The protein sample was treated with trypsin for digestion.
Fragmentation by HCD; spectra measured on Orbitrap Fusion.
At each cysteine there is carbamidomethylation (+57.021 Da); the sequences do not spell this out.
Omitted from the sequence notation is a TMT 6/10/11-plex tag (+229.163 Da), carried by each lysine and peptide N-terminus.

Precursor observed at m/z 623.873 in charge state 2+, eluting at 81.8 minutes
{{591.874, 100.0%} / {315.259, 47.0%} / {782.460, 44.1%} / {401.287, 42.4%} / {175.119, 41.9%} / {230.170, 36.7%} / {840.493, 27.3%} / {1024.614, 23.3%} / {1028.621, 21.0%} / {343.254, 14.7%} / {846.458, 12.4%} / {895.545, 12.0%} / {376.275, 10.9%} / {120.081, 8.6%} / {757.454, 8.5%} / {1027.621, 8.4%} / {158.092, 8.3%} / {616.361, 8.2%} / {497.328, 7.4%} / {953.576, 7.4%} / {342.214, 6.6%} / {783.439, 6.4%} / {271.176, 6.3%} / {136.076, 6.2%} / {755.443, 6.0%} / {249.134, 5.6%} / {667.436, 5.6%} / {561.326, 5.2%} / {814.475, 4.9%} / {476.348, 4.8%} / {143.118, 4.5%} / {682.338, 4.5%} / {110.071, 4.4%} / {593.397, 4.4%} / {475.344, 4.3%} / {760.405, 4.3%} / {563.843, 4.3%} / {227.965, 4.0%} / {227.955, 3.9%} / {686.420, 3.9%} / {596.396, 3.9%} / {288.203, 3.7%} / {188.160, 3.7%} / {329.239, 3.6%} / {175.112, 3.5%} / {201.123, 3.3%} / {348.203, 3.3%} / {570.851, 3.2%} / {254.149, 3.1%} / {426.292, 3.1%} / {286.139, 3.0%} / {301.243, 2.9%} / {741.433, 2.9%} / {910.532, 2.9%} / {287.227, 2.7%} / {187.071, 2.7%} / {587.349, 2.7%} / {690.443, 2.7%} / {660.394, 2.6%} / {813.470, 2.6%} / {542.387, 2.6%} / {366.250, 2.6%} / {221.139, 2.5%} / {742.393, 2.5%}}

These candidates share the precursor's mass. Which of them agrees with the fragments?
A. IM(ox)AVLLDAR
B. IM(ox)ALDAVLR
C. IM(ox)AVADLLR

C, IM(ox)AVADLLR.

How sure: 0.99
Labelled peaks: 175.119 is y1, 288.203 is y2, 401.287 is y3, 587.349 is y5, 686.420 is y6, 757.454 is y7, 343.254 is b1, 561.326 is b3, 660.394 is b4, 846.458 is b6, 158.092 is y1-NH3, 271.176 is y2-NH3, 840.493 is y8-CH4SO, 426.292 is b2-CH4SO, 497.328 is b3-CH4SO, 596.396 is b4-CH4SO, 667.436 is b5-CH4SO, 782.460 is b6-CH4SO, 895.545 is b7-CH4SO, 315.259 is a1, 591.874 is precursor-CH4SO++, 286.139 is int(VAD), 230.170 is cleaved tag